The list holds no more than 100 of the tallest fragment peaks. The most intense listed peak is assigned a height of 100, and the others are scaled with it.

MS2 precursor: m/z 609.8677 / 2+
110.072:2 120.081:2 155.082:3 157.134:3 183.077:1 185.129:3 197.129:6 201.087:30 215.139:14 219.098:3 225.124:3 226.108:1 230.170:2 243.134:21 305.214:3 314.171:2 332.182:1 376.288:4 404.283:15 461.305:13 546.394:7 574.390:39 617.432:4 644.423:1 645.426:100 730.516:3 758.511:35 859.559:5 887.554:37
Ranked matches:
1. (tmtpro)-VGLALELEA | very strong
PTMs: a TMTpro tag on the N-terminus | Molecular formula: C49[13C]7H96N10[15N]2O17 | Error: +1.4 ppm | Share of listed intensity explained: 95% | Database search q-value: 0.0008 | From protein: Non-selective voltage-gated ion channel VDAC2 (VDAC2, P45880) | Location: 286-294 | Measured neutral mass: 1217.721 Da | Order taken from the database: E8-A9
Ions assigned: 645.426 b4, 574.390 b3, 887.554 b6, 758.511 b5, 201.087 y2-18, 243.134 LE internal, 404.283 b1, 215.139 LE-28 internal, 461.305 b2, 546.394 a3, 859.559 a6, 376.288 a1, 617.432 a4, 185.129 LA internal, 730.516 a5, 219.098 y2, 157.134 LA-28 internal, 225.124 LE-18 internal, 305.214 intact tag, 314.171 y3-18, 332.182 y3

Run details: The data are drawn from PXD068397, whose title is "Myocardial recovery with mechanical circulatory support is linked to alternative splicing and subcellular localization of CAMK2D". Taxonomy: Homo sapiens. The proteins had been digested by trypsin. The mass spectrometer was Q Exactive HF-X. The peak lists were processed by MaxQuant, which moves fragments of known charge to their 1+ m/z.